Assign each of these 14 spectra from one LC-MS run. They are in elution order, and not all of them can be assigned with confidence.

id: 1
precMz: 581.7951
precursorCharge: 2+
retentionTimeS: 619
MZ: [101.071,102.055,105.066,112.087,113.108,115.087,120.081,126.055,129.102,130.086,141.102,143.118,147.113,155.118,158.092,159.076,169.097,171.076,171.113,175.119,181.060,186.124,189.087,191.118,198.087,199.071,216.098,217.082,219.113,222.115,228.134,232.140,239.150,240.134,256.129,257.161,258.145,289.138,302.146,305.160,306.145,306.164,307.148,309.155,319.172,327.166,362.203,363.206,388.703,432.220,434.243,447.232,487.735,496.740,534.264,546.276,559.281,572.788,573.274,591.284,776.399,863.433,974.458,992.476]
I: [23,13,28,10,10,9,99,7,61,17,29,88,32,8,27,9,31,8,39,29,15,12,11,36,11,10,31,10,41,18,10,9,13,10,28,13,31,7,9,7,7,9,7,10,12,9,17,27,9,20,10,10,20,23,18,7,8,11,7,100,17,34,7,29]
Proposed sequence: AVESK[+57.0215]GSQSGR - 75%
Peak assignments:
| m/z | ion |
|---|---|
| 101.071 | Q immonium |
| 102.055 | E immonium |
| 112.087 | R-NH3 immonium |
| 143.118 | a2 |
| 158.092 | y1-NH3 |
| 171.113 | b2 |
| 175.119 | y1 |
| 232.140 | y2 |
| 302.146 | y3-NH3 |
| 306.164 | b6-H2O^2 |
| 319.172 | y3 |
| 388.703 | y7^2 |
| 432.220 | y8^2 |
| 447.232 | y4 |
| 487.735 | y9-H2O^2 |
| 496.740 | y9^2 |
| 534.264 | y5 |
| 546.276 | y10^2 |
| 572.788 | parent-H2O^2 |
| 591.284 | y6 |
| 776.399 | y7 |
| 863.433 | y8 |
| 974.458 | y9-H2O |
| 992.476 | y9 |

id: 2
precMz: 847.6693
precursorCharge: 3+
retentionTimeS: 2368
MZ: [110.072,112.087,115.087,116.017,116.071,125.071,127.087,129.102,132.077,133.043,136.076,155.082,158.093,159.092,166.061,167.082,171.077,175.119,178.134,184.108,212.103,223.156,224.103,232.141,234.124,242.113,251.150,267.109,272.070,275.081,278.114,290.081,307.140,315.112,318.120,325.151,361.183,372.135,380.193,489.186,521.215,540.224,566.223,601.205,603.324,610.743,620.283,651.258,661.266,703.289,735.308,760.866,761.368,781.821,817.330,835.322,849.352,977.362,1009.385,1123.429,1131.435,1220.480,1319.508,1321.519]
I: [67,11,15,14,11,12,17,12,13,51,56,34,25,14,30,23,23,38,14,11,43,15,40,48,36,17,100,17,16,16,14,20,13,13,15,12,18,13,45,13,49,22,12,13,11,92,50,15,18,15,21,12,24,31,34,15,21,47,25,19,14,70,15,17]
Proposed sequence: LHEC[+57.0215]YNC[+57.0215]PGSTPNC[+57.0215]NDVC[+57.0215]EGR isolated at M+2 - 99%
Molecular formula: C99H151N33O38S4
Source protein: Activin types I and II receptor domain-containing protein (Bm3016, A0A0J9YAZ0)
Peak assignments:
| m/z | ion |
|---|---|
| 110.072 | H immonium |
| 112.087 | R-NH3 immonium |
| 127.087 | int(PG-CO) |
| 133.043 | C(cam) immonium |
| 136.076 | Y immonium |
| 155.082 | int(PG) |
| 158.093 | y1-NH3 |
| 175.119 | y1 |
| 184.108 | int(PN-CO) |
| 212.103 | int(PN) |
| 223.156 | a2 |
| 224.103 | int(PGS-H2O) |
| 232.141 | y2 |
| 242.113 | int(PGS) |
| 251.150 | b2 |
| 267.109 | int(HE) |
| 272.070 | int(EC[+57.0215]-H2O) |
| 275.081 | int(NC[+57.0215]) |
| 278.114 | int(YN) |
| 290.081 | int(EC[+57.0215]) |
| 315.112 | int(C[+57.0215]PG) |
| 361.183 | y3 |
| 372.135 | int(NC[+57.0215]P) |
| 380.193 | b3 |
| 489.186 | b7^2 |
| 521.215 | y4 |
| 540.224 | b4 |
| 566.223 | b9^2 |
| 601.205 | int(PNC[+57.0215]ND) |
| 610.743 | y10^2 |
| 620.283 | y5 |
| 651.258 | b11-H2O^2 |
| 661.266 | y11^2 |
| 703.289 | b5 |
| 735.308 | y6 |
| 781.821 | y14^2 |
| 817.330 | b6 |
| 849.352 | y7 |
| 977.362 | b7 |
| 1009.385 | y8 |
| 1123.429 | y9 |
| 1131.435 | b9 |
| 1220.480 | y10 |
| 1319.508 | b11 |
| 1321.519 | y11 |

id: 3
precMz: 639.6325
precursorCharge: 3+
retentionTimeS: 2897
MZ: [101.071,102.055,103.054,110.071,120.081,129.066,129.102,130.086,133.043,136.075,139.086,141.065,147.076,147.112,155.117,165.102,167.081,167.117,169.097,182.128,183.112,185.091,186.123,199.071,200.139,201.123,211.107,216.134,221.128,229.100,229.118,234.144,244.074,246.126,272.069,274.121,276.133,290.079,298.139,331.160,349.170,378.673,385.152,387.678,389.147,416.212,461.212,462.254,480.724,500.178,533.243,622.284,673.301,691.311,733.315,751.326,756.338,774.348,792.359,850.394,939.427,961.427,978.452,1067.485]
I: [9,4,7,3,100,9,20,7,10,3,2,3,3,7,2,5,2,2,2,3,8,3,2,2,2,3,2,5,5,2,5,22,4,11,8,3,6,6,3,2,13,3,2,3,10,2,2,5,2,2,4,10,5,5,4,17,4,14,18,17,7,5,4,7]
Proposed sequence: KGTEN[+0.9840]GTTFQVEC[+57.0215]IDSK isolated at M+2 - 90%
Molecular formula: C79H127N21O32S
Peak assignments:
| m/z | ion |
|---|---|
| 101.071 | Q immonium |
| 102.055 | E immonium |
| 120.081 | F immonium |
| 129.102 | y1-H2O |
| 130.086 | y1-NH3 |
| 133.043 | C(cam) immonium |
| 147.112 | y1 |
| 169.097 | b2-NH3 |
| 186.123 | b2 |
| 201.123 | int(VE-CO) |
| 211.107 | int(VE-H2O) |
| 216.134 | y2-H2O |
| 229.118 | int(VE) |
| 234.144 | y2 |
| 246.126 | int(C[+57.0215]I-CO) |
| 272.069 | int(EC[+57.0215]-H2O) |
| 274.121 | int(C[+57.0215]I) |
| 276.133 | int(FQ) |
| 290.079 | int(EC[+57.0215]) |
| 331.160 | y3-H2O |
| 349.170 | y3 |
| 389.147 | int(VEC[+57.0215]) |
| 416.212 | b4 |
| 462.254 | y4 |
| 480.724 | y8-H2O^2 |
| 533.243 | b10^2 |
| 622.284 | y5 |
| 733.315 | y6-H2O |
| 751.326 | y6 |
| 850.394 | y7 |
| 961.427 | y8-NH3 |
| 978.452 | y8 |

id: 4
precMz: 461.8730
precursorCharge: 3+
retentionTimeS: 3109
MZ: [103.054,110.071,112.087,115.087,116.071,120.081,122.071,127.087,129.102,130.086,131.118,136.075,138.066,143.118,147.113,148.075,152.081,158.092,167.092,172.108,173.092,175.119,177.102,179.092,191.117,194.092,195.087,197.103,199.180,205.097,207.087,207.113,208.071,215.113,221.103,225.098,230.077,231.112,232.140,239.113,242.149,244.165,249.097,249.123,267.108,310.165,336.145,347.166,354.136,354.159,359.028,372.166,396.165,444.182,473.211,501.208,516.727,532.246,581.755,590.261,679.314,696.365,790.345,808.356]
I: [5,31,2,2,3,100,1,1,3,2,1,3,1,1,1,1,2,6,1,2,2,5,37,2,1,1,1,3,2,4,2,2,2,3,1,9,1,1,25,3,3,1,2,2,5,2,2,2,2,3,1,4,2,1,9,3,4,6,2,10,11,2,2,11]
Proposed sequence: GFFSHEFANN[+0.9840]GR - 99%
Molecular formula: C62H82N18O19
Peak assignments:
| m/z | ion |
|---|---|
| 110.071 | H immonium |
| 112.087 | R-NH3 immonium |
| 120.081 | F immonium |
| 158.092 | y1-NH3 |
| 175.119 | y1 |
| 177.102 | a2 |
| 197.103 | int(SH-CO) |
| 205.097 | b2 |
| 207.087 | int(SH-H2O) |
| 215.113 | y2-NH3 |
| 225.098 | int(SH) |
| 230.077 | int(NN[+0.9840]) |
| 232.140 | y2 |
| 239.113 | int(HE-CO) |
| 249.097 | int(HE-H2O) |
| 267.108 | int(HE) |
| 347.166 | y3 |
| 372.166 | int(FSH) |
| 396.165 | y7-NH3^2 |
| 444.182 | y4-NH3 |
| 473.211 | y8^2 |
| 501.208 | int(FSHE) |
| 516.727 | y9^2 |
| 532.246 | y5 |
| 590.261 | y10^2 |
| 679.314 | y6 |
| 790.345 | y7-H2O |
| 808.356 | y7 |

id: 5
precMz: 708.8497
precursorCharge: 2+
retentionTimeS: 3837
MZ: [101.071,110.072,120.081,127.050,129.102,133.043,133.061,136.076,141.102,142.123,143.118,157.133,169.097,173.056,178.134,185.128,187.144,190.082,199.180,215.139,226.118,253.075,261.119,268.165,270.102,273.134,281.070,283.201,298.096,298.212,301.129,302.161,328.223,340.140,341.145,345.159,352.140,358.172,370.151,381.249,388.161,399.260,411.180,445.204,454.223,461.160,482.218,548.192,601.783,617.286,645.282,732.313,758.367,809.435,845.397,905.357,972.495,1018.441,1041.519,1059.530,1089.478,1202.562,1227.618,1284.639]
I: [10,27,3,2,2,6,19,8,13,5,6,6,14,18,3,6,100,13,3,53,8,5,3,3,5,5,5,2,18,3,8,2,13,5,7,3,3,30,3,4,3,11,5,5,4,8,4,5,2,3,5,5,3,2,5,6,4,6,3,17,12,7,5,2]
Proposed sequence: TLIAIC[+57.0215]HYSPAGN - 99%
Molecular formula: C62H97N17O19S
Peak assignments:
| m/z | ion |
|---|---|
| 110.072 | H immonium |
| 133.043 | C(cam) immonium |
| 133.061 | y1 |
| 136.076 | Y immonium |
| 141.102 | int(PA-CO) |
| 157.133 | int(IA-CO) |
| 169.097 | int(PA) |
| 173.056 | y2-NH3 |
| 185.128 | int(IA) |
| 187.144 | a2 |
| 190.082 | y2 |
| 215.139 | b2 |
| 226.118 | int(PAG) |
| 261.119 | y3 |
| 270.102 | int(C[+57.0215]H-CO) |
| 273.134 | int(HY-CO) |
| 298.096 | int(C[+57.0215]H) |
| 298.212 | int(LIA) |
| 301.129 | int(HY) |
| 328.223 | b3 |
| 341.145 | y4-NH3 |
| 345.159 | int(AIC[+57.0215]) |
| 358.172 | y4 |
| 370.151 | int(HYS-H2O) |
| 381.249 | b4-H2O |
| 388.161 | int(HYS) |
| 399.260 | b4 |
| 411.180 | int(IC[+57.0215]H) |
| 445.204 | y5 |
| 461.160 | int(C[+57.0215]HY) |
| 482.218 | int(AIC[+57.0215]H) |
| 548.192 | int(C[+57.0215]HYS) |
| 601.783 | y11^2 |
| 809.435 | b7 |
| 905.357 | y8 |
| 972.495 | b8 |
| 1018.441 | y9 |
| 1041.519 | b9-H2O |
| 1059.530 | b9 |
| 1089.478 | y10 |
| 1202.562 | y11 |
| 1227.618 | b11 |
| 1284.639 | b12 |

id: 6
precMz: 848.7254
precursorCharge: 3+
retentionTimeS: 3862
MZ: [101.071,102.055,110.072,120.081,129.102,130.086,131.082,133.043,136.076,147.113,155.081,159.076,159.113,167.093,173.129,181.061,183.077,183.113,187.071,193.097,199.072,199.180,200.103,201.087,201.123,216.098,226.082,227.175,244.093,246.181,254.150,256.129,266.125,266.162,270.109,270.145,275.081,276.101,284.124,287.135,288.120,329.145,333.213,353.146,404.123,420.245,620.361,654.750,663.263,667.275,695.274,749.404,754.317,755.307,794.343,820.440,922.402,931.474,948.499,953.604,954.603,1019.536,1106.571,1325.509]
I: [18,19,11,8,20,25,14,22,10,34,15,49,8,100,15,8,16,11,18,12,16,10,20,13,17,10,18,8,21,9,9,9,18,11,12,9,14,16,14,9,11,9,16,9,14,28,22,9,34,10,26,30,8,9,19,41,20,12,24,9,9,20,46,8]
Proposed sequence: DANEAH[+57.0215]VQC[+57.0215]NELSAQAESLSSVK - 65% or DANE[+57.0215]AHVQC[+57.0215]NELSAQAESLSSVK - 5%
Peak assignments, assuming the first:
| m/z | ion |
|---|---|
| 101.071 | Q immonium |
| 102.055 | E immonium |
| 110.072 | H immonium |
| 129.102 | y1-H2O |
| 130.086 | y1-NH3 |
| 133.043 | C(cam) immonium |
| 147.113 | y1 |
| 159.076 | a2 |
| 173.129 | int(LS-CO) |
| 183.077 | int(EA-H2O) |
| 183.113 | int(LS-H2O) |
| 187.071 | b2 |
| 200.103 | int(AQ) |
| 201.087 | int(EA) |
| 201.123 | int(LS) |
| 216.098 | int(NE-CO) |
| 226.082 | int(NE-H2O) |
| 244.093 | int(NE) |
| 246.181 | y2 |
| 266.125 | int(AH[+57.0215]) |
| 270.109 | int(AES-H2O) |
| 275.081 | int(C[+57.0215]N) |
| 287.135 | int(SAQ) |
| 288.120 | int(AES) |
| 329.145 | int(QAE) |
| 333.213 | y3 |
| 404.123 | int(C[+57.0215]NE) |
| 420.245 | y4 |
| 620.361 | y6 |
| 654.750 | b11-NH3^2 |
| 663.263 | b11^2 |
| 667.275 | a6 |
| 695.274 | b6 |
| 749.404 | y7 |
| 754.317 | b13-H2O^2 |
| 794.343 | b7 |
| 820.440 | y8 |
| 922.402 | b8 |
| 931.474 | y9-NH3 |
| 948.499 | y9 |
| 1019.536 | y10 |
| 1106.571 | y11 |
| 1325.509 | b11 |

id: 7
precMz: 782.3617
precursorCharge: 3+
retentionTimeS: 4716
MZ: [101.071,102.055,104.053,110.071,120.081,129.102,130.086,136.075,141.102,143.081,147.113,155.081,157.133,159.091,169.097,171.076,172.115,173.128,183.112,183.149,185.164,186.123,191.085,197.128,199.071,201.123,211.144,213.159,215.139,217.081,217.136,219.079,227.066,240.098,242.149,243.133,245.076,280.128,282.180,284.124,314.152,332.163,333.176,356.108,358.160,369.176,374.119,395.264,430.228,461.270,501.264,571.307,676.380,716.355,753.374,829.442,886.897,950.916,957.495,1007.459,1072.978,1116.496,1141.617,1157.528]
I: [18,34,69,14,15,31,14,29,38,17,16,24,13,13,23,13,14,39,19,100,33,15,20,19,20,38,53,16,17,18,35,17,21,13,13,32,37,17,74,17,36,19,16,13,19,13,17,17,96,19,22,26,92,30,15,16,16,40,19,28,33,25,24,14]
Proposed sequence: ISMIEDELEQSTSEYEKE[+57.0215]K - 60% or ISMIEDELEQSTSEYEK[+57.0215]EK - 10%
Peak assignments, assuming the first:
| m/z | ion |
|---|---|
| 101.071 | Q immonium |
| 102.055 | E immonium |
| 104.053 | M immonium |
| 129.102 | y1-H2O |
| 130.086 | y1-NH3 |
| 136.075 | Y immonium |
| 147.113 | y1 |
| 173.128 | a2 |
| 183.112 | b2-H2O |
| 201.123 | b2 |
| 314.152 | b3-H2O |
| 332.163 | b3 |
| 333.176 | y2 |
| 356.108 | int(EDE-H2O) |
| 358.160 | int(IED) |
| 374.119 | int(EDE) |
| 461.270 | y3 |
| 753.374 | y5 |
| 950.916 | y15^2 |
| 1007.459 | y16^2 |
| 1072.978 | y17^2 |
| 1116.496 | y18^2 |
| 1157.528 | y9 |

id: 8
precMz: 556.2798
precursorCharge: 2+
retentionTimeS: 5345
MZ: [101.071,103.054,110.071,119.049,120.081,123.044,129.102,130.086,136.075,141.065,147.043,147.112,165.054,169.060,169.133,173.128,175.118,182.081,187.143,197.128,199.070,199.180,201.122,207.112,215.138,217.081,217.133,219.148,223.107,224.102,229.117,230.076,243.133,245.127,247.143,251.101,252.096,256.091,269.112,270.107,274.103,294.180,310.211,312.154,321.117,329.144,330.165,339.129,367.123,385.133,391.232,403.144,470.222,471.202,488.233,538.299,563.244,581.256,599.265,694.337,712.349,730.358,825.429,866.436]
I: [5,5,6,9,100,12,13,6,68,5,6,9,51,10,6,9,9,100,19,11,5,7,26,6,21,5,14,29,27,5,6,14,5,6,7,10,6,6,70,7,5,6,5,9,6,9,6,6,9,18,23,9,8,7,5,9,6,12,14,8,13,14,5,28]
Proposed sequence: EGTDITLISY - 90%
Molecular formula: C49H78N10O19
Peak assignments:
| m/z | ion |
|---|---|
| 136.075 | Y immonium |
| 169.060 | b2-H2O |
| 182.081 | y1 |
| 251.101 | y2-H2O |
| 256.091 | int(GTD-H2O) |
| 269.112 | y2 |
| 270.107 | b3-H2O |
| 274.103 | int(GTD) |
| 312.154 | int(TDI-H2O) |
| 330.165 | int(TDI) |
| 385.133 | b4-H2O |
| 403.144 | b4 |
| 599.265 | b6-H2O |
| 712.349 | b7-H2O |
| 730.358 | b7 |
| 825.429 | b8-H2O |

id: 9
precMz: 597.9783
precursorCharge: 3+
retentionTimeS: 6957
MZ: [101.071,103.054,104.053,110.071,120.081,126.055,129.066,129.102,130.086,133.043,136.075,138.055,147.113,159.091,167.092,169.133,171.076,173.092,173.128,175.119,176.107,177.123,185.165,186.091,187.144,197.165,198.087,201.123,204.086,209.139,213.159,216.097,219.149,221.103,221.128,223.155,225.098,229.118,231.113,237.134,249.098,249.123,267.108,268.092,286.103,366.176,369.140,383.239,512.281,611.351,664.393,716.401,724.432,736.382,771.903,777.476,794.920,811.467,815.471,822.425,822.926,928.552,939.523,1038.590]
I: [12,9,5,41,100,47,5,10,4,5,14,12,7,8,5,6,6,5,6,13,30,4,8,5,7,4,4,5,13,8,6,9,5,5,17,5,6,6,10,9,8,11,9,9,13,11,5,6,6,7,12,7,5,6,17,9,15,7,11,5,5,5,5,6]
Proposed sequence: FTAGDFSHIVIQNVSR isolated at M+1 - 90%
Molecular formula: C80H123N23O24
Source protein: BMA-VHA-14 (bma-vha-14, A0A0K0IZD9)
Peak assignments:
| m/z | ion |
|---|---|
| 101.071 | Q immonium |
| 110.071 | H immonium |
| 120.081 | F immonium |
| 175.119 | y1 |
| 221.128 | a2 |
| 231.113 | b2-H2O |
| 249.123 | b2 |
| 716.401 | y6 |
| 736.382 | y13^2 |
| 771.903 | y14^2 |
| 815.471 | y7 |
| 822.425 | y15^2 |
| 822.926 | y15^2 isotope |
| 928.552 | y8 |

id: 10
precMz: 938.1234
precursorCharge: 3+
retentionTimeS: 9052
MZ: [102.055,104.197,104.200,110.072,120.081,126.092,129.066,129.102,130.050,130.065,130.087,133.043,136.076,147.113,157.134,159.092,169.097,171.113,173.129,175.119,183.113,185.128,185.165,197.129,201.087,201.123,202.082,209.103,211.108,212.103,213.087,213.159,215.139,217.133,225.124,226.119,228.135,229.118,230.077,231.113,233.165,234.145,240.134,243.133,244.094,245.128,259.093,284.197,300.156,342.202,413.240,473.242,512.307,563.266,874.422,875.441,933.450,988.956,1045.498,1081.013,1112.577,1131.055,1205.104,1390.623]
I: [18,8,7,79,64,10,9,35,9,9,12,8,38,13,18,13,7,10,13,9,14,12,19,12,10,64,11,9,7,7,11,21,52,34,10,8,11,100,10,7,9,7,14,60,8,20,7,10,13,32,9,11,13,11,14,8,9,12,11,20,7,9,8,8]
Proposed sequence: LEIEKEELQHALDEAEGALEAEESK isolated at M+2 - 70%
Peak assignments:
| m/z | ion |
|---|---|
| 102.055 | E immonium |
| 110.072 | H immonium |
| 129.102 | y1-H2O |
| 130.087 | y1-NH3 |
| 147.113 | y1 |
| 215.139 | a2 |
| 225.124 | b2-H2O |
| 234.145 | y2 |
| 243.133 | b2 |
| 300.156 | int(ALD) |
| 563.266 | y5 |
| 933.450 | y9 |
| 1112.577 | b9 |

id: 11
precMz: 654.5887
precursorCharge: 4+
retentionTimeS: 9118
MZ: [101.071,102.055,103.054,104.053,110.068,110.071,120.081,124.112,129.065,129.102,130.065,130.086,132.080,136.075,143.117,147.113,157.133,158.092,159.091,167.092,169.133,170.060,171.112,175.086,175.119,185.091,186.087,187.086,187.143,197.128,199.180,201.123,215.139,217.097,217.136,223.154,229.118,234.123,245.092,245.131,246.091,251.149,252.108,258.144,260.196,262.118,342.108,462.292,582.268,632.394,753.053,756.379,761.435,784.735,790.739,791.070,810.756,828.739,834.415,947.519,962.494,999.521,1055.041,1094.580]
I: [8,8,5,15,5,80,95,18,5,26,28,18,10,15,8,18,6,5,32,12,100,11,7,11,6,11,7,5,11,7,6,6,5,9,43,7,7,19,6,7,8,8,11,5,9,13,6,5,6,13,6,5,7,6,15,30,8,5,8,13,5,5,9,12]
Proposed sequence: LMNFNAGGHINHTLFWEGLTTIK isolated at M+1 - 90%
Molecular formula: C120H180N32O32S
Source protein: Superoxide dismutase (Bm13778, A0A0K0IYY8)
Peak assignments:
| m/z | ion |
|---|---|
| 101.071 | int(AG-CO) |
| 102.055 | E immonium |
| 104.053 | M immonium |
| 110.071 | H immonium |
| 120.081 | F immonium |
| 129.065 | int(AG) |
| 129.102 | y1-H2O |
| 130.086 | y1-NH3 |
| 143.117 | int(GL-CO) |
| 147.113 | y1 |
| 158.092 | int(NA-CO) |
| 159.091 | W immonium |
| 171.112 | int(GL) |
| 186.087 | int(NA) |
| 187.143 | int(TL-CO) |
| 197.128 | int(TL-H2O) |
| 215.139 | int(TL) |
| 217.136 | a2 |
| 223.154 | int(HI-CO) |
| 234.123 | int(NF-CO) |
| 245.131 | b2 |
| 246.091 | int(MN) |
| 251.149 | int(HI) |
| 252.108 | int(NH) |
| 260.196 | y2 |
| 262.118 | int(NF) |
| 462.292 | y4 |
| 632.394 | y6 |
| 761.435 | y7 |
| 790.739 | y21^3 |
| 791.070 | y21^3 isotope |
| 834.415 | b15^2 |
| 947.519 | y8 |
| 962.494 | y17^2 |
| 1055.041 | y19^2 |
| 1094.580 | y9 |

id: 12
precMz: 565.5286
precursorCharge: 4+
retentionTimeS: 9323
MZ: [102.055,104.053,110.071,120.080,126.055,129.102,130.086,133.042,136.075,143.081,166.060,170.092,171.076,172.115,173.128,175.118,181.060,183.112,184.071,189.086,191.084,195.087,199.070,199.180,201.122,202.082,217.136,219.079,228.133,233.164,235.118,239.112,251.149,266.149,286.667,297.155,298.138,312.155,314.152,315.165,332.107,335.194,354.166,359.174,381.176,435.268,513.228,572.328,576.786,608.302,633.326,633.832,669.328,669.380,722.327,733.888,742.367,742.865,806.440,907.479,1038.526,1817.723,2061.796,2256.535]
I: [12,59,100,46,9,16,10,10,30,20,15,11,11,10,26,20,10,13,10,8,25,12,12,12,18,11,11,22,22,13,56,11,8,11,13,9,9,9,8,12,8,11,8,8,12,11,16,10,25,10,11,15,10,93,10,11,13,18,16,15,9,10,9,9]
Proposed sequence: ESLNSLMSMLNMTHPHFIR isolated at M+1 - 99%
Molecular formula: C97H156N28O28S3
Peak assignments:
| m/z | ion |
|---|---|
| 102.055 | a1 |
| 104.053 | M immonium |
| 110.071 | H immonium |
| 120.080 | F immonium |
| 173.128 | int(SL-CO) |
| 175.118 | y1 |
| 183.112 | int(SL-H2O) |
| 184.071 | int(NS-H2O) |
| 189.086 | a2 |
| 191.084 | int(MS-CO) |
| 199.070 | b2-H2O |
| 201.122 | int(SL) |
| 202.082 | int(NS) |
| 219.079 | int(MS) |
| 228.133 | int(LN) |
| 235.118 | int(HP) |
| 239.112 | int(TH) |
| 286.667 | y4^2 |
| 297.155 | int(SLN-H2O) |
| 312.155 | b3-H2O |
| 315.165 | int(SLN) |
| 335.194 | y5^2 |
| 359.174 | int(MLN) |
| 435.268 | y3 |
| 513.228 | b5-H2O |
| 572.328 | y4 |
| 576.786 | y9^2 |
| 633.326 | y10^2 |
| 633.832 | y10^2 isotope |
| 669.380 | y5 |
| 742.367 | y12^2 |
| 742.865 | y12^2 isotope |
| 806.440 | y6 |
| 907.479 | y7 |
| 1038.526 | y8 |

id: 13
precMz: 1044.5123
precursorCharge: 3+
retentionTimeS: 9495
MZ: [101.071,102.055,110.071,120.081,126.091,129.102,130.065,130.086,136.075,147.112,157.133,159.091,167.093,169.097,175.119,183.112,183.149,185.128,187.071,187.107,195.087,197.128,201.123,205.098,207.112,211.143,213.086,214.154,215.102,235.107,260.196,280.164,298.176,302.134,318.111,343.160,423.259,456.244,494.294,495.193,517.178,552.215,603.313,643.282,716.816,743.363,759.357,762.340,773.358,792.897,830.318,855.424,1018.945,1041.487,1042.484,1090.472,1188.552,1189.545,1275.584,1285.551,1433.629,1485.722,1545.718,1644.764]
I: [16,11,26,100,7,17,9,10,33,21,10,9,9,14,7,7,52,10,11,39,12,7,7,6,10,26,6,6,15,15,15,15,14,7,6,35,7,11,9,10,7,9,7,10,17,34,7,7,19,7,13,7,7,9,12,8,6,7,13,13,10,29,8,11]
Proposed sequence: DVQIFMGHGGQDFLVPLSFGEMTEAYIK isolated at M+2 - 99%
Molecular formula: C143H213N33O42S2
Source protein: palmitoyl-protein hydrolase (Bma-ath-1, A0A1I9GCZ8)
Peak assignments:
| m/z | ion |
|---|---|
| 101.071 | Q immonium |
| 102.055 | E immonium |
| 110.071 | H immonium |
| 120.081 | F immonium |
| 129.102 | y1-H2O |
| 130.086 | y1-NH3 |
| 136.075 | Y immonium |
| 147.112 | y1 |
| 167.093 | int(GH-CO) |
| 183.112 | int(LS-H2O) |
| 183.149 | int(PL-CO) |
| 187.071 | int(GE) |
| 187.107 | a2 |
| 195.087 | int(GH) |
| 197.128 | int(VP) |
| 201.123 | int(LS) |
| 205.098 | int(FG) |
| 207.112 | int(SF-CO) |
| 211.143 | int(PL) |
| 215.102 | b2 |
| 235.107 | int(SF) |
| 260.196 | y2 |
| 280.164 | int(PLS-H2O) |
| 298.176 | int(PLS) |
| 302.134 | int(TEA) |
| 318.111 | int(GEM) |
| 343.160 | b3 |
| 423.259 | y3 |
| 456.244 | b4 |
| 494.294 | y4 |
| 603.313 | b5 |
| 643.282 | b12^2 |
| 716.816 | b13^2 |
| 743.363 | y13^2 |
| 773.358 | b14^2 |
| 792.897 | y14^2 |
| 855.424 | y7 |
| 1041.487 | y9 |
| 1042.484 | y9 isotope |
| 1188.552 | y10 |
| 1275.584 | y11 |
| 1285.551 | b12 |
| 1485.722 | y13 |
| 1545.718 | b14 |
| 1644.764 | b15 |

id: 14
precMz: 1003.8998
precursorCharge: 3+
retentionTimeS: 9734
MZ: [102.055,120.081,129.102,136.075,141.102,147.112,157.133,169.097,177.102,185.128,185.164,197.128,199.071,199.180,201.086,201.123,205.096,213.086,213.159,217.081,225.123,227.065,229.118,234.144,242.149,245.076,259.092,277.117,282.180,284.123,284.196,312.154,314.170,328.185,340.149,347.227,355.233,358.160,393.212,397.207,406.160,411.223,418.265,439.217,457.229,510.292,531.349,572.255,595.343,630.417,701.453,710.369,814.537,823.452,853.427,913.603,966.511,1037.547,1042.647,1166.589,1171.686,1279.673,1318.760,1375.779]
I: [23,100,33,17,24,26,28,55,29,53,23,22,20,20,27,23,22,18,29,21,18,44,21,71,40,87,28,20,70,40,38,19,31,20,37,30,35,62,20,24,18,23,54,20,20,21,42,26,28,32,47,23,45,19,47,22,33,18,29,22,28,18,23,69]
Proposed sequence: EDLVDPALLAEILQLGFEEVIAVLAISK isolated at M+1 - 99%
Molecular formula: C139H230N30O43
Peak assignments:
| m/z | ion |
|---|---|
| 102.055 | a1 |
| 120.081 | F immonium |
| 129.102 | y1-H2O |
| 141.102 | int(PA-CO) |
| 147.112 | y1 |
| 157.133 | int(AL-CO) |
| 169.097 | int(PA) |
| 177.102 | int(GF-CO) |
| 185.128 | int(AL) |
| 185.164 | int(LV-CO) |
| 201.086 | int(AE) |
| 201.123 | y4-NH3^2 |
| 205.096 | int(GF) |
| 213.086 | int(DP) |
| 213.159 | int(LV) |
| 217.081 | a2 |
| 227.065 | b2-H2O |
| 229.118 | int(DL) |
| 234.144 | y2 |
| 242.149 | int(LQ) |
| 245.076 | b2 |
| 259.092 | int(EE) |
| 277.117 | int(FE) |
| 282.180 | int(PAL) |
| 284.123 | int(DPA) |
| 284.196 | int(VIA) |
| 312.154 | int(VDP) |
| 314.170 | int(LAE) |
| 328.185 | int(DLV) |
| 340.149 | b3-H2O |
| 347.227 | y3 |
| 355.233 | int(ILQ) |
| 358.160 | b3 |
| 397.207 | int(DPAL) |
| 406.160 | int(FEE) |
| 418.265 | y4 |
| 439.217 | b4-H2O |
| 457.229 | b4 |
| 531.349 | y5 |
| 572.255 | b5 |
| 595.343 | int(PALLAE) |
| 630.417 | y6 |
| 701.453 | y7 |
| 814.537 | y8 |
| 853.427 | b8 |
| 913.603 | y9 |
| 966.511 | b9 |
| 1037.547 | b10 |
| 1042.647 | y10 |
| 1166.589 | b11 |
| 1171.686 | y11 |
| 1279.673 | b12 |
| 1318.760 | y12 |
| 1375.779 | y13 |

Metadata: In terms of species, the sample is from Brugia malayi. Sample details: material: microfilariae; time: microfilariae; treatment: PNGase F deglycosylation in 18O water; extract: total tryptic peptides (no enrichment). The protease used was trypsin. Fragment spectra were generated by HCD and measured on Q Exactive.